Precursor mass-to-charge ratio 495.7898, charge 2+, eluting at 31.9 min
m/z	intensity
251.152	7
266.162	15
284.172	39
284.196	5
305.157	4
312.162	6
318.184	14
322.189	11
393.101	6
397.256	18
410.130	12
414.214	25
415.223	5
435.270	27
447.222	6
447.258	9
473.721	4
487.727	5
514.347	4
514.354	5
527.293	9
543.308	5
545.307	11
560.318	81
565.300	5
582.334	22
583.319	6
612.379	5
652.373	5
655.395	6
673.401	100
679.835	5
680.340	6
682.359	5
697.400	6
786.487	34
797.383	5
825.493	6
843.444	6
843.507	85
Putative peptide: FGLLYLHK
Chance of being right: 99%
Other candidates: n/a
Monoisotopic mass: 989.5698 Da; Precursor error: -4.8 ppm; Share of listed intensity explained: 69%; Cleavages seen: 6 of 7; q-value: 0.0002; Residues the ladder does not order: H7-K8
Annotated peaks: 284.17 = y2 +HK | 397.26 = y3 +L | 560.32 = y4 +Y | 673.40 = y5 +L | 786.49 = y6 +L | 843.51 = y7 +G | 318.18 = b3 +FGL | 266.16 = y2-H2O | 251.15 = internal LH | 284.20 = internal GLL | 414.21 = internal YLH | 447.26 = internal GLLY | 527.29 = internal LYLH

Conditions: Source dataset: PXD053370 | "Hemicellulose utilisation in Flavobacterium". Source species: Flavobacterium sp. F52. Recorded for this sample: strain: DSM2064 (UW101); material: whole cells; medium: minimal A medium with xyloglucan. Enzymatic digestion was performed using trypsin. MS used: Orbitrap Fusion.